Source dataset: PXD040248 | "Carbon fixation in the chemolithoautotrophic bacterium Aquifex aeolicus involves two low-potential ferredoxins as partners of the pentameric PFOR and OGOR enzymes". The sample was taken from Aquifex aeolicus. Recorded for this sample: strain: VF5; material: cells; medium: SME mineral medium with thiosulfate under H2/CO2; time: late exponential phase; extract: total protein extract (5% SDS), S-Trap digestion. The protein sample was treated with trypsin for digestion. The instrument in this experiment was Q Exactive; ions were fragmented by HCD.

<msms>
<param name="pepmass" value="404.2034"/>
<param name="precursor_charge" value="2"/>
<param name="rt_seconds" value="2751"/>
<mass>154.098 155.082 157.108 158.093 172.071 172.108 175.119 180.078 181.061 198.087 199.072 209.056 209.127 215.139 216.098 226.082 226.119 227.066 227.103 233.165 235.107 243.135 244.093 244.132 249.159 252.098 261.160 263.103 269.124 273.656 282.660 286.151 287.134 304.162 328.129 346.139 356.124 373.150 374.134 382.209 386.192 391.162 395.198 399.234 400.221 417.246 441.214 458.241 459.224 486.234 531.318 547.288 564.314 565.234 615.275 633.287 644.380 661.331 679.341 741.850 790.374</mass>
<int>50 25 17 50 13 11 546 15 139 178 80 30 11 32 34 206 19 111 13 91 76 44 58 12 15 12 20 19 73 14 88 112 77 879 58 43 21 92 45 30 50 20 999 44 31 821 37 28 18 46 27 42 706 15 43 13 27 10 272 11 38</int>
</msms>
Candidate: GFEGLER
Confidence in the match: 60%
Precursor neutral mass: 806.392 Da
Peak annotations: 395.20 is prec-H2O++; 304.16 is y2; 417.25 is y3; 175.12 is y1; 286.15 is y2-H2O; 373.15 is b4-H2O; 287.13 is y2-NH3; 158.09 is y1-NH3; 486.23 is b5-H2O; 399.23 is y3-H2O; 243.14 is LE internal; 615.28 is b6-H2O; 215.14 is LE-CO internal; 400.22 is y3-NH3; 391.16 is b4; 157.11 is y1-H2O; 633.29 is b6